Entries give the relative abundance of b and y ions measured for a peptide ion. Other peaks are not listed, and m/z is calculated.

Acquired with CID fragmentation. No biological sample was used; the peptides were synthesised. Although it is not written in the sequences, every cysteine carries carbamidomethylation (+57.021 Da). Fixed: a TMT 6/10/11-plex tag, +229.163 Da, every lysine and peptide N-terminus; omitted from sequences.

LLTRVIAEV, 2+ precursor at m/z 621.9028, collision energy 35
343.254 <12> "b1", 357.247 <12> "b4^2+", 406.781 <6> "b5^2+", 431.250 <1> "y4", 456.338 <10> "b2", 463.323 <15> "b6^2+", 498.842 <20> "b7^2+", 557.386 <4> "b3"
563.363 <100> "b8^2+", 686.420 <2> "y6", 713.487 <2> "b4", 787.467 <8> "y7", 812.556 <2> "b5", 900.551 <21> "y8", 925.640 <5> "b6", 996.677 <4> "b7"
1125.719 <2> "b8"

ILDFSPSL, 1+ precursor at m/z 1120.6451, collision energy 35
343.254 <5> "b1", 456.338 <9> "b2", 571.365 <71> "b3", 718.434 <41> "b4", 778.398 <2> "y7", 805.466 <100> "b5", 902.518 <2> "b6", 989.551 <16> "b7"

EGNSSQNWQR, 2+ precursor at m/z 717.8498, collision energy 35
303.178 <16> "y2", 359.213 <38> "b1", 409.699 <4> "y6^2+", 416.234 <22> "b2", 489.257 <11> "y3", 530.277 <36> "b3", 603.300 <31> "y4", 617.309 <38> "b4"
704.341 <24> "b5", 731.358 <7> "y5", 818.390 <13> "y6", 832.400 <53> "b6", 905.422 <33> "y7", 946.443 <71> "b7", 1019.465 <9> "y8", 1076.487 <100> "y9"
1132.522 <47> "b8", 1260.581 <89> "b9"

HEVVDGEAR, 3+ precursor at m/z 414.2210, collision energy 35
175.119 <4> "y1", 184.118 <2> "b1^2+", 216.614 <1> "y4^2+", 246.156 <28> "y2", 248.639 <26> "b2^2+", 274.127 <6> "y5^2+", 298.174 <91> "b3^2+", 323.661 <23> "y6^2+"
347.708 <61> "b4^2+", 367.229 <18> "b1", 373.196 <4> "y7^2+", 375.199 <6> "y3", 432.220 <37> "y4", 433.732 <17> "b6^2+", 437.717 <1> "y8^2+", 496.272 <32> "b2"
498.253 <28> "b7^2+", 533.772 <2> "b8^2+", 547.247 <100> "y5", 595.340 <49> "b3", 646.315 <59> "y6", 694.409 <6> "b4", 745.384 <2> "y7"

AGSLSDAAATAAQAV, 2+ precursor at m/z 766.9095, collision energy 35
459.256 <20> "y5", 560.304 <40> "y6", 631.341 <40> "y7", 702.378 <20> "y8", 831.441 <20> "b7", 902.478 <60> "b8", 973.515 <100> "b9", 1074.563 <80> "b10"
1145.600 <60> "b11", 1216.637 <60> "b12"

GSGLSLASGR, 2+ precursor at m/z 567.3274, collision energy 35
175.119 <11> "y1", 232.140 <5> "y2", 287.192 <14> "b1", 319.172 <8> "y3", 374.224 <15> "b2", 390.210 <13> "y4", 431.245 <21> "b3", 503.294 <16> "y5"
544.329 <53> "b4", 590.326 <27> "y6", 631.361 <89> "b5", 703.410 <12> "y7", 744.445 <84> "b6", 760.431 <28> "y8", 815.482 <100> "b7", 847.463 <27> "y9"
902.514 <39> "b8", 959.536 <36> "b9"

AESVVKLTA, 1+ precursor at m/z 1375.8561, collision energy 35
430.250 <3> "b2", 517.282 <6> "b3", 616.350 <11> "b4", 661.445 <12> "y4", 715.419 <17> "b5", 760.513 <8> "y5", 859.581 <2> "y6", 946.613 <11> "y7"
1072.677 <100> "b6", 1075.656 <6> "y8", 1185.761 <80> "b7", 1286.808 <32> "b8"

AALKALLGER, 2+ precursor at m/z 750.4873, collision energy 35
301.207 <25> "b1", 329.698 <9> "y6^2+", 361.183 <13> "y3", 372.244 <17> "b2", 457.315 <15> "b5^2+", 474.267 <27> "y4", 485.328 <16> "b3", 508.327 <7> "y7^2+"
513.857 <46> "b6^2+", 564.869 <20> "y8^2+", 570.399 <69> "b7^2+", 587.351 <28> "y5", 598.910 <25> "b8^2+", 600.387 <37> "y9^2+", 658.388 <52> "y6", 663.431 <100> "b9^2+"
842.586 <26> "b4", 913.624 <37> "b5", 1015.646 <23> "y7", 1026.708 <42> "b6", 1128.730 <18> "y8", 1139.792 <27> "b7", 1196.813 <5> "b8", 1199.767 <30> "y9"
1325.856 <90> "b9"